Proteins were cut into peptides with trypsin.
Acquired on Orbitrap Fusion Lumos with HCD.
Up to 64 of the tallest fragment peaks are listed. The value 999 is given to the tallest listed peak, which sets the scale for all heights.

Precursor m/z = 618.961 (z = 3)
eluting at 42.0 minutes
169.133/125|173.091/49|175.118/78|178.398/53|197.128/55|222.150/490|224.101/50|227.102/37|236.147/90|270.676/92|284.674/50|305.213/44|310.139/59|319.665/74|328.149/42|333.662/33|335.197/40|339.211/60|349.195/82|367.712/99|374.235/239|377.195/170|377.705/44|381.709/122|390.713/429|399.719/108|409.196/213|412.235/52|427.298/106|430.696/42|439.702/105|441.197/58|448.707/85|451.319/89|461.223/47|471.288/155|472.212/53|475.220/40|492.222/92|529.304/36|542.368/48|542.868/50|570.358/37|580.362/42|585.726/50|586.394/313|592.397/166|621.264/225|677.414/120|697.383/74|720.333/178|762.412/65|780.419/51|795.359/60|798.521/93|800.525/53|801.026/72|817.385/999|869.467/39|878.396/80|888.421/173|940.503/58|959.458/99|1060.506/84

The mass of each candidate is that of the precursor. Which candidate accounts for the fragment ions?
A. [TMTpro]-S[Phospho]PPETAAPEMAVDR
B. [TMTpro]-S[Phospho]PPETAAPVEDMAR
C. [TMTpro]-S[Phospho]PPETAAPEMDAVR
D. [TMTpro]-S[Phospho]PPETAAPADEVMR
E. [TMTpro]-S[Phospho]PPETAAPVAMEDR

The answer is [TMTpro]-S[Phospho]PPETAAPVEDMAR, option B. Matched b and y ion counts: 9 for A, 12 for B, 9 for C, 9 for D and 10 for E.

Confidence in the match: firm
Labelled peaks:
817.385 y7
621.264 y5
409.196 y7 2+
720.333 y6
888.421 y8
377.195 y3
471.288 b2-H3PO4
959.458 y9
492.222 y4
1060.506 y10
878.396 b5-H2O
175.118 y1
697.383 b4-H3PO4
795.359 b4
310.139 int(PET-H2O)
441.197 int(PVED)
940.503 b7-H3PO4
472.212 b1
305.213 whole tag
328.149 int(PET)
869.467 b6-H3PO4